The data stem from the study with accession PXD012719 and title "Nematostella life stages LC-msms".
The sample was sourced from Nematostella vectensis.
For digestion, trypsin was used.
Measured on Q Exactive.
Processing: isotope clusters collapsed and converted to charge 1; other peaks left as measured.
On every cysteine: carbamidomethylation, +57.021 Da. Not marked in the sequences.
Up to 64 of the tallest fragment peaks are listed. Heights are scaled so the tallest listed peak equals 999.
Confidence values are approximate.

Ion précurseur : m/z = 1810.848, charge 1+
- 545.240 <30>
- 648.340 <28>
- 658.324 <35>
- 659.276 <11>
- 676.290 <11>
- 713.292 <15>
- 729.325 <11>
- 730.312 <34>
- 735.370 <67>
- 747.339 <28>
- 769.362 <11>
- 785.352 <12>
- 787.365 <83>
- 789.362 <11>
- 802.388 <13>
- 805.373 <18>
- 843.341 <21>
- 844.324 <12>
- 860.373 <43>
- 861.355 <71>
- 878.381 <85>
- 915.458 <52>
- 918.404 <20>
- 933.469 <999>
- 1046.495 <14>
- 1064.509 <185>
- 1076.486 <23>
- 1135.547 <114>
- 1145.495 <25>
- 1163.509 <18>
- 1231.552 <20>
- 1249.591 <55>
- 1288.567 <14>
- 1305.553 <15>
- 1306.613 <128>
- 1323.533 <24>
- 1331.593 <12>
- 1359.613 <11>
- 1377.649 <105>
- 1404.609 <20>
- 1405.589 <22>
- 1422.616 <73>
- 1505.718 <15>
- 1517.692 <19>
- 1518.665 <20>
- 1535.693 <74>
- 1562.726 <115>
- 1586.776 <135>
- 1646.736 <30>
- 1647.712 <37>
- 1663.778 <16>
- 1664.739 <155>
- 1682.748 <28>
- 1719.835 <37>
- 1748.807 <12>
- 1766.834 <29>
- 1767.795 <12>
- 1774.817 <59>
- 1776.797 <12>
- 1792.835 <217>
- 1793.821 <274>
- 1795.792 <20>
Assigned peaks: int. PTSCV = 545.240; y5 = 648.340; int. PTSCVL = 658.324; b8-H2O = 729.325; b8-NH3 = 730.312; y6 = 735.370; b8 = 747.339; b9-H2O = 860.373; b9-NH3 = 861.355; b9 = 878.381; y8-H2O = 915.458; y8 = 933.469; y9-H2O = 1046.495; y9 = 1064.509; b11 = 1076.486; y10 = 1135.547; b12-H2O = 1145.495; b12 = 1163.509; y11 = 1249.591; y12 = 1306.613; b13 = 1323.533; y13 = 1377.649; b14-H2O = 1404.609; b14-NH3 = 1405.589; b14 = 1422.616; y14 = 1505.718; b15-H2O = 1517.692; b15-NH3 = 1518.665; b15 = 1535.693; y15 = 1562.726; b16-H2O = 1646.736; b16-NH3 = 1647.712; y16 = 1663.778; b16 = 1664.739; p-H2O = 1792.835; p-NH3 = 1793.821
Matches: {"FTGQAGNAMPTSCVLEK": "99%"}
Modified residues: only the fixed ones | Chemical formula: C76H123N21O26S2 | Calculated monoisotopic mass: 1809.8390 Da | Explained intensity: 83% | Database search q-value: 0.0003